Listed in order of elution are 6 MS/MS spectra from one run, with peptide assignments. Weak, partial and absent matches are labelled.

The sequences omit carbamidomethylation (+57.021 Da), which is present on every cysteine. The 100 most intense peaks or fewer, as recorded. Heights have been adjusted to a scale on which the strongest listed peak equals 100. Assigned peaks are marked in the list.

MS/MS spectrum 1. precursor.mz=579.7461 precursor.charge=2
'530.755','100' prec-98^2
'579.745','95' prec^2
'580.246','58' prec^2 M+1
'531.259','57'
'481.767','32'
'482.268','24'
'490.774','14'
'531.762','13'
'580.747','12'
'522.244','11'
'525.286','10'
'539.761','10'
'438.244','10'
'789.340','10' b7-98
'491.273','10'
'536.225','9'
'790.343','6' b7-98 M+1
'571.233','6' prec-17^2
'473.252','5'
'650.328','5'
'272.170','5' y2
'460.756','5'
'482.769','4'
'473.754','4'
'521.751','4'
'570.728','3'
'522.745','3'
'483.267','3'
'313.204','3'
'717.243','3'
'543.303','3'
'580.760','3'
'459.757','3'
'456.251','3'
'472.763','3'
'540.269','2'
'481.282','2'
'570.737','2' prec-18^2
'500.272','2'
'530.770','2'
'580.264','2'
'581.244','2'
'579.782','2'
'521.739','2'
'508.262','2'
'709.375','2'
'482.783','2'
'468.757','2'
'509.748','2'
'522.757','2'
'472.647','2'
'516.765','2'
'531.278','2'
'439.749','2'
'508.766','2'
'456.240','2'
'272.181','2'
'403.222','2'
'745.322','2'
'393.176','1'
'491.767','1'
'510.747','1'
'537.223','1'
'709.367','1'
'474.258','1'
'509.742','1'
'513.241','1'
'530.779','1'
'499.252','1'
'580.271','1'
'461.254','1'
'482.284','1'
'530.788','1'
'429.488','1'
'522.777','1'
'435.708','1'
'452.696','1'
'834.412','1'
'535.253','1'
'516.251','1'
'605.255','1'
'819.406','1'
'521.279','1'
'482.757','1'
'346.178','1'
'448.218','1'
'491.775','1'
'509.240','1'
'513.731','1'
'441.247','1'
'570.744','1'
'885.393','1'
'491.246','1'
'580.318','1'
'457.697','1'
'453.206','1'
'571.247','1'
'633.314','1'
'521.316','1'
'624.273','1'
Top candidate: GYS(ph)PHQHPR (55%)

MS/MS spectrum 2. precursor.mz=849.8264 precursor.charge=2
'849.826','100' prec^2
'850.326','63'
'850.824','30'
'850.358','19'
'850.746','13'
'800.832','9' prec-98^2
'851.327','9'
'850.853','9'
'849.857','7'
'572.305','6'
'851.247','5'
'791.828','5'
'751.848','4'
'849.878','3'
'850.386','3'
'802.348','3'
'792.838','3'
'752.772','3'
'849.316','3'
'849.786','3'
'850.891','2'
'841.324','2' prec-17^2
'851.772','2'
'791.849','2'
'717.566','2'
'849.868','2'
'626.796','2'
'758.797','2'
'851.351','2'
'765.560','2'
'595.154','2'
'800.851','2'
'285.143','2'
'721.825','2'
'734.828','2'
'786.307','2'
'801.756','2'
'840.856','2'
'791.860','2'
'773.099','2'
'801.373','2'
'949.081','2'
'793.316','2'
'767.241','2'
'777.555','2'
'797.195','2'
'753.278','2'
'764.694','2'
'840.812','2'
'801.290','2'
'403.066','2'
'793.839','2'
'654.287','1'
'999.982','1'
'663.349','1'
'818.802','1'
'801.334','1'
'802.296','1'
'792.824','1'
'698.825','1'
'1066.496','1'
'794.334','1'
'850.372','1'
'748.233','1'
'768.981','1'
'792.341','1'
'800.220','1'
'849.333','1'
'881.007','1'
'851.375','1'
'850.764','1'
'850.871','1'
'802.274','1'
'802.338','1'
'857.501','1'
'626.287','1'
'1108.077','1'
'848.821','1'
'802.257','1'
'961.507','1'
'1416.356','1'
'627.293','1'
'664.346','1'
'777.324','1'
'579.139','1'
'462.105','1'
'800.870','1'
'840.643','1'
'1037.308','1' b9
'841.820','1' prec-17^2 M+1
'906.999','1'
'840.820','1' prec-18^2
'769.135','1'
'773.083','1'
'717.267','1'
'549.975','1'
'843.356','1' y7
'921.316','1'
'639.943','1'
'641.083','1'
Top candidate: RDS(ph)DAGSST(ph)PTTSTR (20%); RDS(ph)DAGS(ph)STPTTSTR (15%); RDS(ph)DAGSS(ph)TPTTSTR (10%)

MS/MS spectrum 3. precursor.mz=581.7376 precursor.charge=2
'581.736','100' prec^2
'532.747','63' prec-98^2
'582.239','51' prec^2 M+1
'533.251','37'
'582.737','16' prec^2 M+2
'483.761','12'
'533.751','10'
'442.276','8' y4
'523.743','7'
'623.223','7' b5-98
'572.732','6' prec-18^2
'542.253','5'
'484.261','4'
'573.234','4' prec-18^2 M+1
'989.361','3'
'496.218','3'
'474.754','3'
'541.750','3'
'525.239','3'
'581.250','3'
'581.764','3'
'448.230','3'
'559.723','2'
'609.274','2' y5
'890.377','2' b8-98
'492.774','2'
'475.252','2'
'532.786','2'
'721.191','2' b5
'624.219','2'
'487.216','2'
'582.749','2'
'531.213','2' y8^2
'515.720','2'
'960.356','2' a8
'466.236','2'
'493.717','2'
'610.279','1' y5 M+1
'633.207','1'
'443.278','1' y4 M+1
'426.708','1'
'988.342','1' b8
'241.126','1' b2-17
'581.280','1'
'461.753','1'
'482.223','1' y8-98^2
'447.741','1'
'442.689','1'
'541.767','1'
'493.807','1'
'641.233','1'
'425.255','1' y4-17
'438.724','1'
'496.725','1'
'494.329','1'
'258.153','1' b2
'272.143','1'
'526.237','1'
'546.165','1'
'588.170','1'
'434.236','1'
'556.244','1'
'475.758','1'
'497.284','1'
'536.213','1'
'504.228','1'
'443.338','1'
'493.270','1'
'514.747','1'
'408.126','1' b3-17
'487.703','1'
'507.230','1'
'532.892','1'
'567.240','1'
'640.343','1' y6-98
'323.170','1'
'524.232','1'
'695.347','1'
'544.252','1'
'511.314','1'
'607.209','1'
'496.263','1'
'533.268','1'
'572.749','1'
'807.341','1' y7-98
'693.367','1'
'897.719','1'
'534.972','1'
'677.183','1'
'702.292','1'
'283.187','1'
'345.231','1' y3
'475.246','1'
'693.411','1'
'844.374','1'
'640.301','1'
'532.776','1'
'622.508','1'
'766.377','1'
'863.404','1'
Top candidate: TRS(ph)ES(ph)PAVR (99%)

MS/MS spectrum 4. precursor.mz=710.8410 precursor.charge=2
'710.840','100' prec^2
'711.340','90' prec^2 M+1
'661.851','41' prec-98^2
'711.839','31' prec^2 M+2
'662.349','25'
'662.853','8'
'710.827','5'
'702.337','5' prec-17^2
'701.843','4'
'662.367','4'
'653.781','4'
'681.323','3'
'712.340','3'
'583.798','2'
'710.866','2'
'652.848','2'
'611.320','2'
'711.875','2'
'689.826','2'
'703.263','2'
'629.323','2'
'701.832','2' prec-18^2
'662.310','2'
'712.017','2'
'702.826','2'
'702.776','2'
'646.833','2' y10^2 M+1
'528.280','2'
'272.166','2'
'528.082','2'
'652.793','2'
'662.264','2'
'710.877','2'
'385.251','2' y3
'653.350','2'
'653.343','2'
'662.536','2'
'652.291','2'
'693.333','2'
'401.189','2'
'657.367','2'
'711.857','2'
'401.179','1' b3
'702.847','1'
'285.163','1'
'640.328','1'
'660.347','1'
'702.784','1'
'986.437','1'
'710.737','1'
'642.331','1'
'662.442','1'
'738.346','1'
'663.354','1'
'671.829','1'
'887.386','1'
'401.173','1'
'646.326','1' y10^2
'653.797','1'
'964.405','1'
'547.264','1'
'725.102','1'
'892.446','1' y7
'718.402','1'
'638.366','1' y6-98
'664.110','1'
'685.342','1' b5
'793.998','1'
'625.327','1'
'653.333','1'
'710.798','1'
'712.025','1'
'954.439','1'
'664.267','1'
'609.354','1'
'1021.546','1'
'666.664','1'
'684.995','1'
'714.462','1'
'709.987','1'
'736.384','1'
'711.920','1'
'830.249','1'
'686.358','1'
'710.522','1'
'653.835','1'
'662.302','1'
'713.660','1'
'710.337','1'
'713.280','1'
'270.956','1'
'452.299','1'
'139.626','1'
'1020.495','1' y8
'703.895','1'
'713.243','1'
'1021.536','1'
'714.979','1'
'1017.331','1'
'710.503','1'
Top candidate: ERDQRPSS(ph)PIR (80%); ERDQRPS(ph)SPIR (15%)

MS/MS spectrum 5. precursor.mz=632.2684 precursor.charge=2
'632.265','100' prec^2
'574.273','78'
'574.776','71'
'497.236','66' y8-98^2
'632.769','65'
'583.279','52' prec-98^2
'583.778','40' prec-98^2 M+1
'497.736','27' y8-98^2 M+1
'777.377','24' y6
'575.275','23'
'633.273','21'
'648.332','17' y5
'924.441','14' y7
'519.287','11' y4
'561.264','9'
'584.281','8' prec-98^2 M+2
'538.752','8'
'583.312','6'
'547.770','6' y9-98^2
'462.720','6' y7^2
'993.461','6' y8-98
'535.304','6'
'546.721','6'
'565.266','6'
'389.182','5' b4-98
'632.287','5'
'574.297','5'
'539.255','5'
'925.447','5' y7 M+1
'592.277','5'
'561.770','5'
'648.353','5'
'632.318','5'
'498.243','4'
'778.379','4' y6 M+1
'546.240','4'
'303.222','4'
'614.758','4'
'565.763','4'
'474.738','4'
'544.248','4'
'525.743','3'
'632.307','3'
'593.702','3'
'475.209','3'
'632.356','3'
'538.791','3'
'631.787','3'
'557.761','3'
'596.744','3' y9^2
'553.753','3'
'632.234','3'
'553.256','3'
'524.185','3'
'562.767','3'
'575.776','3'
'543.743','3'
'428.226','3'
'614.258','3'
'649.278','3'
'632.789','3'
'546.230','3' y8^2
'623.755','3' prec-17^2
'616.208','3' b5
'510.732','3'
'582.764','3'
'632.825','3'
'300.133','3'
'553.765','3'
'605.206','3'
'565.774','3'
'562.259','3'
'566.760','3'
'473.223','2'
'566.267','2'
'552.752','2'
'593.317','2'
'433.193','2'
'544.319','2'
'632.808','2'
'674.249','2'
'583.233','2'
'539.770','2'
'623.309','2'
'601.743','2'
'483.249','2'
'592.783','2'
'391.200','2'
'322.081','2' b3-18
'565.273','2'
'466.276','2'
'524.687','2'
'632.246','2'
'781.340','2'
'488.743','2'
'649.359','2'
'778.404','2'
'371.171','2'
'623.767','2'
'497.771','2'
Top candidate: ATS(ph)FEESERK (99%)

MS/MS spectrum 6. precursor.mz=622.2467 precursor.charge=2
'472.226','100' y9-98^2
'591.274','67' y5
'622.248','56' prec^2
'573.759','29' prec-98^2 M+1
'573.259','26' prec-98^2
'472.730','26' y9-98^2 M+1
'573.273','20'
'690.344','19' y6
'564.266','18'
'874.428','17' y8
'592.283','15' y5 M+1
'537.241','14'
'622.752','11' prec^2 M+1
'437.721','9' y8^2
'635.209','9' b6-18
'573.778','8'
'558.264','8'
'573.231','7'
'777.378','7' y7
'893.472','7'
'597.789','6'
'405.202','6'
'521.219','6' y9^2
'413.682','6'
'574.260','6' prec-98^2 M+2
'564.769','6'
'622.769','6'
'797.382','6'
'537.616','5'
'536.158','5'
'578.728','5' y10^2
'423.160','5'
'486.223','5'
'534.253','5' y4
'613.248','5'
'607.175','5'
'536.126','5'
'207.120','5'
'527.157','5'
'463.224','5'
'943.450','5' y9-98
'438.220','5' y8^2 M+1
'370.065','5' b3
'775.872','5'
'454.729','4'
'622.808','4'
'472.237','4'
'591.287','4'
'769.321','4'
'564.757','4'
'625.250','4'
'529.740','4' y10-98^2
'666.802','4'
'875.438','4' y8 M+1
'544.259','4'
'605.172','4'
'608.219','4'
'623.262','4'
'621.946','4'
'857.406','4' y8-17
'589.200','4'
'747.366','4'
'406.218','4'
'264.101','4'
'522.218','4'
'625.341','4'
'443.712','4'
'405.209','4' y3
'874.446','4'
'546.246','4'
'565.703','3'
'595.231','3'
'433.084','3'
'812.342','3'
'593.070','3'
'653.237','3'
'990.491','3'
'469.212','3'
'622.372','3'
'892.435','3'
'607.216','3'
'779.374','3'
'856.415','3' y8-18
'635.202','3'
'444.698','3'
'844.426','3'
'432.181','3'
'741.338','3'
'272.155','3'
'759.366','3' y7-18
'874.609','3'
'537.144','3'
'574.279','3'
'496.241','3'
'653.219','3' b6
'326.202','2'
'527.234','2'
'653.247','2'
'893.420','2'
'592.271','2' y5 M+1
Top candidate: SDS(ph)PSVGETER (99%)

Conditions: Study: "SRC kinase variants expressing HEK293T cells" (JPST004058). The sample derives from Homo sapiens. Sample conditions: strain: HEK293T; material: cell lysate; extract: TiO2 phosphopeptide enrichment. Cleaved with trypsin.